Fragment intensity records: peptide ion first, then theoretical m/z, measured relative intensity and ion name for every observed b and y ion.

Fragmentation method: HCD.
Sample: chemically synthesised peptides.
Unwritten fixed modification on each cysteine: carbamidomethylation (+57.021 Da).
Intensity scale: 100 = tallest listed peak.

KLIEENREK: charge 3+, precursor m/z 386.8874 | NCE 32
[147.113,26] = y1,[273.653,10] = y4++,[338.175,6] = y5++
[402.696,14] = y6++,[432.257,4] = y3,[459.238,25] = y7++
[515.780,19] = y8++,[546.299,29] = y4,[675.342,56] = y5
[804.385,100] = y6,[917.469,16] = y7

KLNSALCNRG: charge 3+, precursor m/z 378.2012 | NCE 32
[232.140,3] = y2,[242.186,2] = b2,[253.611,3] = y4++
[346.183,22] = y3,[356.229,5] = b3,[443.261,13] = b4
[506.214,100] = y4,[514.298,18] = b5,[619.298,34] = y5

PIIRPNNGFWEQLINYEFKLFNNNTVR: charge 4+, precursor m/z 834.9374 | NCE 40
[175.119,50] = y1,[211.144,46] = b2,[274.187,11] = y2
[324.228,6] = b3,[375.235,9] = y3,[431.748,3] = b8++
[480.329,73] = b4,[489.278,15] = y4,[553.309,13] = y9++
[603.321,25] = y5,[626.844,12] = y10++,[717.364,43] = y6
[772.896,5] = y12++,[829.918,14] = y13++,[862.489,6] = b8
[864.432,100] = y7,[886.460,13] = y14++,[943.002,5] = y15++
[977.516,93] = y8,[978.510,47] = b16++,[1007.031,3] = y16++
[1009.558,5] = b9,[1071.553,5] = y17++,[1105.611,44] = y9
[1116.565,5] = b18++,[1195.637,3] = b10,[1252.680,37] = y10
[1381.722,25] = y11,[1544.786,11] = y12,[1658.828,15] = y13
[1771.913,3] = y14

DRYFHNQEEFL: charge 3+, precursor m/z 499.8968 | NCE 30
[132.102,58] = y1,[272.135,3] = b2,[279.170,11] = y2
[360.167,4] = b5++,[417.188,10] = b6++,[481.217,27] = b7++
[532.246,5] = y8++,[545.739,52] = b8++,[582.267,6] = b4
[610.260,100] = b9++,[683.794,17] = b10++,[719.326,17] = b5
[833.369,7] = b6,[1219.513,4] = b9

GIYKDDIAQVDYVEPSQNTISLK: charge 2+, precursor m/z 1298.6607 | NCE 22
[260.197,5] = y2,[347.229,34] = y3,[460.313,8] = y4
[561.361,5] = y5,[577.298,20] = b5,[675.404,8] = y6
[692.325,19] = b6,[805.409,30] = b7,[876.446,20] = b8
[987.547,100] = y9,[1004.505,22] = b9,[1103.573,43] = b10
[1116.589,57] = y10,[1132.076,6] = y20++,[1213.608,14] = y21++
[1215.658,17] = y11,[1218.600,46] = b11,[1225.608,15] = b22++
[1270.150,6] = y22++,[1378.721,42] = y12,[1381.663,11] = b12
[1480.732,37] = b13,[1493.748,41] = y13,[1592.817,14] = y14
[1609.774,40] = b14,[1720.875,8] = y15,[1791.912,15] = y16

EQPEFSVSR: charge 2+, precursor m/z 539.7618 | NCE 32
[175.119,3] = y1,[258.108,10] = b2,[262.151,4] = y2
[355.161,1] = b3,[361.219,3] = y3,[411.211,37] = y7++
[448.251,14] = y4,[595.320,31] = y5,[724.362,16] = y6
[821.415,100] = y7